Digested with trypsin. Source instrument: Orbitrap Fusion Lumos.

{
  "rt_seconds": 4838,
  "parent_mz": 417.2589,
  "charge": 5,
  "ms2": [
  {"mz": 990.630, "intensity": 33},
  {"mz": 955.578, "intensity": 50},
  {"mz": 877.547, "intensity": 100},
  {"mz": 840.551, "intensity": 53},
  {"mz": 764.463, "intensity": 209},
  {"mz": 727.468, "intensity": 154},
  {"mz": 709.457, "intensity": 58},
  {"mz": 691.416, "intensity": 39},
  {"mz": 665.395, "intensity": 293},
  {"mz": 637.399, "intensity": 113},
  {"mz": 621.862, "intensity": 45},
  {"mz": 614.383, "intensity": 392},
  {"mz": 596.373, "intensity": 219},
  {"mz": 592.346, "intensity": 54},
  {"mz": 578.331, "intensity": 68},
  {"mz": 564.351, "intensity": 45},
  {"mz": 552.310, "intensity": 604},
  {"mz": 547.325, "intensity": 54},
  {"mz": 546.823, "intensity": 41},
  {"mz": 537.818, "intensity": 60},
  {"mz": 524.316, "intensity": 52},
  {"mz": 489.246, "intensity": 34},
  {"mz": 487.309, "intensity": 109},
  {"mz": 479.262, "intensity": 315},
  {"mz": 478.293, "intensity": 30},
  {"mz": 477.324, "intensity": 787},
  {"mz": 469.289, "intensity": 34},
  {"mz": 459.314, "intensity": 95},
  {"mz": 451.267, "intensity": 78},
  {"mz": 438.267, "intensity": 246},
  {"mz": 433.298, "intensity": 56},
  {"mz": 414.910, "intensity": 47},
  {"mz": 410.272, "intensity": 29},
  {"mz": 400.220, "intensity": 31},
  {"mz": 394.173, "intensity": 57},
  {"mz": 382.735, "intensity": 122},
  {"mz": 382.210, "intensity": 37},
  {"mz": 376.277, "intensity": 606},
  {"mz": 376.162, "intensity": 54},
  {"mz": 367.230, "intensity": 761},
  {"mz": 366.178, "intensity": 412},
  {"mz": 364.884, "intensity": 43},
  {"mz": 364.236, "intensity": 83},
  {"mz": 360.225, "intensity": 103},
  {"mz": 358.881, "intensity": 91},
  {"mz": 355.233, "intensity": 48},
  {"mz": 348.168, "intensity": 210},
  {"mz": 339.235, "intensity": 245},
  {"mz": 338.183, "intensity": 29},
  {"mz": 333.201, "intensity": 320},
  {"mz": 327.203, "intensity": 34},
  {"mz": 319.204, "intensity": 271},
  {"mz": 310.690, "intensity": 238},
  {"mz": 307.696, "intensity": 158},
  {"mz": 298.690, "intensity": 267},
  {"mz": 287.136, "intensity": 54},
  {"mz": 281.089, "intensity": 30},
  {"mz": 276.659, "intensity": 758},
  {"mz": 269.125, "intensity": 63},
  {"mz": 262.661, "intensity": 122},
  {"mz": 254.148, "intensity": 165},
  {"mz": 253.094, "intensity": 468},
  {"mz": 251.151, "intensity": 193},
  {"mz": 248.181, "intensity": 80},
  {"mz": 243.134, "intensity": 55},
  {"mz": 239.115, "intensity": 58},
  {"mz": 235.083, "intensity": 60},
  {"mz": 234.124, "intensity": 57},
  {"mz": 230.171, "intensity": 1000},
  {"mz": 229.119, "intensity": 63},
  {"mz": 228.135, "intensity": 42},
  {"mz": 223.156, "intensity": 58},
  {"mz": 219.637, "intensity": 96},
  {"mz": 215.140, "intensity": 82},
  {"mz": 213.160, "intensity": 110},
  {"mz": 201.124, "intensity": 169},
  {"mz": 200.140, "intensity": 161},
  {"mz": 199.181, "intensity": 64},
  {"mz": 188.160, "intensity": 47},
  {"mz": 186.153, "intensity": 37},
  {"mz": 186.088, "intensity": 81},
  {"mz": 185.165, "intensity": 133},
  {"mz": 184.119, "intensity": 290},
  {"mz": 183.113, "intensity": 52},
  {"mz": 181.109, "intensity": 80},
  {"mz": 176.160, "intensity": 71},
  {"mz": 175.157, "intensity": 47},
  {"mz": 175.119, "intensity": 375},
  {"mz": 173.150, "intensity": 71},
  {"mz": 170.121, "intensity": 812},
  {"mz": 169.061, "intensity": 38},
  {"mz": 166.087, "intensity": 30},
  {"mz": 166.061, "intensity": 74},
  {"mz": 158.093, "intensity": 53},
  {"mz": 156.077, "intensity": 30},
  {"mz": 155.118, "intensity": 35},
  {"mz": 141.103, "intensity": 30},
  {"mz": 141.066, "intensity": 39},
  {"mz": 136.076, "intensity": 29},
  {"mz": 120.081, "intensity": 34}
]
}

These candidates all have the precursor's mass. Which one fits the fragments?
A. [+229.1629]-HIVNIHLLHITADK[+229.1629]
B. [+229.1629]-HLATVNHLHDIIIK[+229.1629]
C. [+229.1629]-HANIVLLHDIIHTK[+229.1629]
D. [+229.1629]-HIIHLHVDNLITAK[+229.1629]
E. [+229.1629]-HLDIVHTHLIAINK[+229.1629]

Answer: C
Matched b and y fragment ions: 3 for A, 3 for B, 26 for C, 3 for D and 3 for E.

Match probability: 99%
Fragment ions: 158.093: int(AN-CO) | 184.119: b1(2+) | 185.165: int(IV-CO) | 186.088: int(AN) | 200.140: int(NI-CO) | 201.124: int(DI-CO) | 213.160: int(IV) | 219.637: b2(2+) | 223.156: int(LH-CO) | 228.135: int(NI) | 229.119: int(DI) | 230.171: tag ion | 239.115: int(HT) | 251.151: int(LH) | 253.094: int(HD) | 276.659: b3(2+) | 298.690: y3-H2O(2+) | 307.696: y3(2+) | 327.203: int(NIV) | 333.201: b4(2+) | 339.235: a1 | 355.233: y4-H2O(2+) | 364.236: y4(2+) | 364.884: y7(3+) | 366.178: int(LHD) | 367.230: b1 | 376.277: y1 | 382.735: b5(2+) | 410.272: a2 | 414.910: b9(3+) | 438.267: b2 | 459.314: y2-H2O | 469.289: y6-H2O(2+) | 477.324: y2 | 478.293: y6(2+) | 479.262: int(LLHD) | 487.309: b7-NH3(2+) | 524.316: a3 | 537.818: y7-H2O(2+) | 546.823: y7(2+) | 547.325: y7(2+) iso1 | 552.310: b3 | 564.351: b8(2+) | 596.373: y3-H2O | 614.383: y3 | 621.862: b9(2+) | 637.399: a4 | 665.395: b4 | 709.457: y4-H2O | 727.468: y4 | 764.463: b5 | 840.551: y5 | 877.547: b6 | 955.578: y6 | 990.630: b7